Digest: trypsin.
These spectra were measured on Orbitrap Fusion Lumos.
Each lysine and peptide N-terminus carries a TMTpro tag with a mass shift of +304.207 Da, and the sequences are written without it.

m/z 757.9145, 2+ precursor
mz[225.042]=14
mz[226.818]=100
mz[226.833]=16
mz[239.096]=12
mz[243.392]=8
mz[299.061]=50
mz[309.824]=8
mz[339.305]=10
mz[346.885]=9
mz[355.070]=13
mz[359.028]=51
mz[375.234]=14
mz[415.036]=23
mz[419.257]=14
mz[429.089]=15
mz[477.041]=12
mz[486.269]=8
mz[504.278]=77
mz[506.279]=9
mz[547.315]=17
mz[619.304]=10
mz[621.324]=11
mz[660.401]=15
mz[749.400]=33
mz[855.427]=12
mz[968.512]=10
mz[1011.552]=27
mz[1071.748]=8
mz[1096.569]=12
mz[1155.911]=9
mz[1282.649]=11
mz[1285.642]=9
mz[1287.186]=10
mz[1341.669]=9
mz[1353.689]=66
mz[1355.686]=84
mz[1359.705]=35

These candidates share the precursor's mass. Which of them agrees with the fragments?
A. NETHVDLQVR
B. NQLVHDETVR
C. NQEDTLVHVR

It's B: NQLVHDETVR.

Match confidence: firm, 99%
Fragment matches:
y3: 375.234
b1: 419.257
y4-18: 486.269
y4: 504.278
b6^2: 506.279
b2: 547.315
y5: 619.304
b8^2: 621.324
b3: 660.401
p-17^2: 749.400
y7: 855.427
y8: 968.512
b6: 1011.552
y9: 1096.569